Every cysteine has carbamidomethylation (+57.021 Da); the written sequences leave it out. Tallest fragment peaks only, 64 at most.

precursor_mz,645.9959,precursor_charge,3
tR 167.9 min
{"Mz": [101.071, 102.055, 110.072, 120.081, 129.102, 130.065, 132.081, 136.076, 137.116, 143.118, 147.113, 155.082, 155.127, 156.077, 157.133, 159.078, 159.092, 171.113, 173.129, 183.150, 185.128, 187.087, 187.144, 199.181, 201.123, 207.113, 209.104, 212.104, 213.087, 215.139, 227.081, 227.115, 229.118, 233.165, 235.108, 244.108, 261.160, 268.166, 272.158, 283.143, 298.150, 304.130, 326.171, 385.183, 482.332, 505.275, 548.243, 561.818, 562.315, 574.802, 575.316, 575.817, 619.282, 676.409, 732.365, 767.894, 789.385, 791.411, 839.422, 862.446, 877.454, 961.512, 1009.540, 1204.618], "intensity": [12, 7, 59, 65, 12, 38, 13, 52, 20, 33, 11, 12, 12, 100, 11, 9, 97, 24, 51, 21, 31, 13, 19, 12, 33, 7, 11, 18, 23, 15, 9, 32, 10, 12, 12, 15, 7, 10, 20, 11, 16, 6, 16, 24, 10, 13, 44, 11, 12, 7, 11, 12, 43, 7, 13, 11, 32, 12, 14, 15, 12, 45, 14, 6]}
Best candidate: GPLLGHTDAVWGLAYSAAH
Match confidence: secure, 99%
PTMs: none
Monoisotopic mass: 1934.9639 Da
Precursor mass error: +1.0 ppm
Explained intensity: 55%
Neutral mass: 1934.966 Da
Order taken from the database: G1-P2, L4-D8
Explained peaks:
- 110.072: Imm-H
- 136.076: Imm-Y
- 143.118: int. LG-28
- 155.082: b(2)
- 156.077: y(1)
- 157.133: int. LA-28
- 159.078: int. SA
- 159.092: Imm-W
- 171.113: int. LG
- 185.128: int. LA
- 207.113: int. AY-28
- 209.104: y(2)-18
- 227.115: y(2)
- 235.108: int. AY
- 244.108: int. WG
- 268.166: b(3)
- 298.150: y(3)
- 385.183: y(4)
- 548.243: y(5)
- 619.282: y(6)
- 732.365: y(7)
- 789.385: y(8)
- 791.411: b(8)
- 862.446: b(9)
- 961.512: b(10)
- 1204.618: b(12)

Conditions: Source species: Homo sapiens. The experiment used HCD for fragmentation.